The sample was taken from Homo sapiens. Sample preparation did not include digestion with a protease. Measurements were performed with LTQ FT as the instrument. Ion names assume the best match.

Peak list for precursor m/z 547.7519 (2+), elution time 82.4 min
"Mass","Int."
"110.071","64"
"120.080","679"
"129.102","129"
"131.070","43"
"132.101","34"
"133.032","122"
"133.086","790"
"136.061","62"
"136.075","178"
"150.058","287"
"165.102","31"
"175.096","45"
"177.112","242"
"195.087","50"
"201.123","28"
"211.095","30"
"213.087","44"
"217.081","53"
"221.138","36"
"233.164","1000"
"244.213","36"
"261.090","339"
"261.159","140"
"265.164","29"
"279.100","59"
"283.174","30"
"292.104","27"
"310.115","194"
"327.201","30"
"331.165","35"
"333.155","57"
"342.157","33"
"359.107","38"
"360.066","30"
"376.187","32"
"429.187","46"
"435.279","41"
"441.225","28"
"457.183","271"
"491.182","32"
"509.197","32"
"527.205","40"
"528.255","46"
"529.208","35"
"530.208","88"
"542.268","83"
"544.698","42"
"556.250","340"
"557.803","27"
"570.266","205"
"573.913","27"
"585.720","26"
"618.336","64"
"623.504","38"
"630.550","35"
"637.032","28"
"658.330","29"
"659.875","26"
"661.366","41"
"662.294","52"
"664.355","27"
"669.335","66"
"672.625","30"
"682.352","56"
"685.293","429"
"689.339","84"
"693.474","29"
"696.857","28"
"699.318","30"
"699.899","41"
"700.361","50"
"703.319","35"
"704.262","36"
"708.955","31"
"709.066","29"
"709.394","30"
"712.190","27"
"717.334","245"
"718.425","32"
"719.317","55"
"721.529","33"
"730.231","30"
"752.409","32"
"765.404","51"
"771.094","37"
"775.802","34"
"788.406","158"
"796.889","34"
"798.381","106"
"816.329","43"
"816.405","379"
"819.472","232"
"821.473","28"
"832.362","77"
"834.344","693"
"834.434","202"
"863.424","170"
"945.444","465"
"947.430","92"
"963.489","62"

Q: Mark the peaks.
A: 150.058 is y1+, 279.100 is y2+, 662.294 is y5+, 719.317 is y6+, 834.344 is y7+, 947.430 is y8+, 261.159 is b2+, 376.187 is b3+, 570.266 is b5+, 717.334 is b6+, 816.405 is b7+, 945.444 is b8+, 261.090 is y2-H2O+, 816.329 is y7-H2O+, 699.318 is b6-H2O+, 233.164 is a2+, 542.268 is a5+, 689.339 is a6+, 788.406 is a7+, 195.087 is internal GH, 310.115 is internal DGH, 342.157 is internal GHF, 441.225 is internal GHFV, 457.183 is internal DGHF, 110.071 is immonium H, 120.080 is immonium F

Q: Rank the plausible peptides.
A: FIDGHFVEM
Confidence: 0.99
Next best: -

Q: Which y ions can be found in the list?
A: y1, y2, y5, y6, y7 and y8.

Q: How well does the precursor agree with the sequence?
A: Calculation gives m/z 547.7524, hence an error of -0.9 ppm.